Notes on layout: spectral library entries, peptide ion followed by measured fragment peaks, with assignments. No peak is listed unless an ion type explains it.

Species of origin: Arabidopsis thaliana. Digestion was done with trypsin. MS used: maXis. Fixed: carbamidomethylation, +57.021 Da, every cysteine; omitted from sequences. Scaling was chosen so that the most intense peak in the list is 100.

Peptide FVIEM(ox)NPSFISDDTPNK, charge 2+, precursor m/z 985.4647
219.15|15 <a2>
247.14|19 <b2>
358.21|44 <y3>
459.26|9 <y4>
489.27|23 <b4>
504.21|14 <internal-IEM(ox)N>
574.29|10 <y5>
610.79|9 <y11++>
636.30|17 <b5>
689.31|21 <y6>
733.32|16 <b6-NH3>
750.35|41 <b6>
776.35|58 <y7>
805.86|19 <y14++>
862.40|32 <y15++>
889.42|30 <y8>
976.46|26 <prec-H2O++>
1194.59|15 <b10>
1220.57|100 <y11>
1281.61|7 <b11>
1334.62|30 <y12>
1481.65|23 <y13>
1610.69|8 <y14>
Confidence: very high, 99%

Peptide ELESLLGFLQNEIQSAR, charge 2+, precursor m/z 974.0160
333.19|38 <y3>
459.22|23 <b4>
461.25|27 <y4>
554.28|19 <b5-H2O>
685.37|24 <b6>
703.38|15 <y6>
817.43|24 <y7>
889.47|47 <b8>
945.47|40 <y8>
1058.57|27 <y9>
1262.66|100 <y11>
1375.73|15 <y12>
Confidence: very high, 99%